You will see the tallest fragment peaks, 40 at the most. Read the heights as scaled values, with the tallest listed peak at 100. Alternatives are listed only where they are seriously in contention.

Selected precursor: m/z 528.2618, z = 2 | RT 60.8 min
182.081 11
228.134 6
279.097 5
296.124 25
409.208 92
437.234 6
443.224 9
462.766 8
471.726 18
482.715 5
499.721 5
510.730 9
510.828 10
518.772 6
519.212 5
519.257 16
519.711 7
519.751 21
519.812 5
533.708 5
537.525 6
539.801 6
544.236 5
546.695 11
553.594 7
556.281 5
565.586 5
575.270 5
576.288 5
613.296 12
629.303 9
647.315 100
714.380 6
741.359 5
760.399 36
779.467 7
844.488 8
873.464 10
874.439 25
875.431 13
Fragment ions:
y1 182.081
b2 228.134
y2-NH3 279.097
y2 296.124
y3 409.208
b4 443.224
precursor-H2O^2 519.257
precursor-NH3^2 519.751
y4 556.281
y5 613.296
b6-H2O 629.303
b6 647.315
y6 741.359
b7 760.399
b8 874.439
Top hit: VQSQGFINY (0.99)
Mods: none
Chemical formula: C48H70N12O15
Protein's organism: Homo sapiens
Neutral mass: 1054.509 Da

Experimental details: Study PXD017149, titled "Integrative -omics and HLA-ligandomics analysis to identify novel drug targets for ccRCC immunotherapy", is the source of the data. The biological source of the sample is Homo sapiens. Experimental condition: material: tumor tissue; clinical group: clear cell renal cell carcinoma; extract: HLA class I peptides (W6/32 immunoprecipitation). Take into account that no protease digestion was applied to these peptides. Mass spectrometer LTQ Orbitrap, fragmentation CID.